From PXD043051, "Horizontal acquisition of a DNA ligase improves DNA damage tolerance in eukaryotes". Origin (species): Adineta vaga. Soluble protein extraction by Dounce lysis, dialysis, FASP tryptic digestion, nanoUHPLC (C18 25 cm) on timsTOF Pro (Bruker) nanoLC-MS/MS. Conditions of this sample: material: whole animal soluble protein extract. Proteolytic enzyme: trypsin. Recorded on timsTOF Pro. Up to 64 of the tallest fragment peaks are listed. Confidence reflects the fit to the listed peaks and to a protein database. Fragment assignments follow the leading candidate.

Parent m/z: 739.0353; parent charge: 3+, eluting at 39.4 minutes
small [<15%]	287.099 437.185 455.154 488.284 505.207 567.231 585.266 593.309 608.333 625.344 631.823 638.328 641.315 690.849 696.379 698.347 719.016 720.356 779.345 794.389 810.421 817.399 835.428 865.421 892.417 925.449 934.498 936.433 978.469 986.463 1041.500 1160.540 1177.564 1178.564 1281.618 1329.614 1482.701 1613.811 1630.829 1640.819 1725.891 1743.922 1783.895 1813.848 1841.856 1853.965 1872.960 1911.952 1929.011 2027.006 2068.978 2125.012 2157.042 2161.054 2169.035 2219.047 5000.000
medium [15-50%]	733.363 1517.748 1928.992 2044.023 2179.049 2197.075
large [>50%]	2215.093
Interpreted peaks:
ion	m/z
b3	287.099
b5-NH3	455.154
y4	488.284
b6	585.266
y5	625.344
y11++	641.315
y12++	690.849
y6	696.379
b7	698.347
precursor-NH3+++	733.363
y7	810.421
b8-H2O	817.399
y8	925.449
b11-NH3	1160.540
b11	1177.564
b11 iso1	1178.564
y11	1281.618
y13	1517.748
y14-NH3	1613.811
y14	1630.829
y15-H2O	1725.891
y15	1743.922
a17	1813.848
b17	1841.856
y16-H2O	1853.965
y17-NH3	1911.952
y17	1928.992
y18-NH3	2027.006
y18	2044.023
b19	2068.978
precursor	2215.093
Top candidate: GNDGQLLHVENIDNAHNLNK 99%
PTMs: none; Formula: C92H147N31O33; Bond coverage: 15 of 19; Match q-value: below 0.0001; Measured neutral mass: 2214.084 Da; Order not fixed by the main ion series: G1-N2, G4-Q5, E10-N11, L18-N19